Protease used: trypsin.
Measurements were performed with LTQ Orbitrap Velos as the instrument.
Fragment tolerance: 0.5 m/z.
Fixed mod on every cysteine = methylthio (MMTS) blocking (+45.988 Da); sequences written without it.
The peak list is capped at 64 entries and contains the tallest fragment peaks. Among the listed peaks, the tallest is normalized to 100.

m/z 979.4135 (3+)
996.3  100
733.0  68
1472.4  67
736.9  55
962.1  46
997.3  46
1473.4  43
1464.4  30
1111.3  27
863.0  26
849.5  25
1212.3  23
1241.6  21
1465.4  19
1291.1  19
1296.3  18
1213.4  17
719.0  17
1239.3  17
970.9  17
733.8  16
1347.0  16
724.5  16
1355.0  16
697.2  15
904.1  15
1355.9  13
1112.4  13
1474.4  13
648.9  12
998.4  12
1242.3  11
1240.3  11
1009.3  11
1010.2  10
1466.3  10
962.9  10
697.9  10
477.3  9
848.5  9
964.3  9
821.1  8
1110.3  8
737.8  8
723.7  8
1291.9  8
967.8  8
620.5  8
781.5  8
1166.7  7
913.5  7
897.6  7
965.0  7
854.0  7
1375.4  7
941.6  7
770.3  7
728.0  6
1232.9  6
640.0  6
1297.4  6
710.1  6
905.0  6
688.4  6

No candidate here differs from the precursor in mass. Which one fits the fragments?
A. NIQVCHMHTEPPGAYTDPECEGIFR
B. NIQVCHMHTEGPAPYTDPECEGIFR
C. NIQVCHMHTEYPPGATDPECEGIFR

B, that is, NIQVCHMHTEGPAPYTDPECEGIFR. The counts of b and y ions that match are 21 for A, 28 for B and 18 for C.

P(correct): 99%
Peak assignments:
648.9: b11^2
697.2: b12^2
723.7: b13-18^2
733.0: b13^2
736.9: y12^2
770.3: y6
781.5: b14^2
821.1: y14^2
849.5: y15^2
863.0: b15^2
964.3: y17^2
970.9: b17^2
996.3: y8
997.3: y8+i
1009.3: b8
1110.3: b9
1111.3: y9
1112.4: y9+i
1212.3: y10
1213.4: y10+i
1239.3: b10
1240.3: b10+i
1241.6: y21^2
1242.3: b22-18^2
1291.1: y22^2
1296.3: b11
1297.4: b11+i
1355.0: y23^2
1464.4: b13
1465.4: b13+i
1472.4: y12
1473.4: y12+i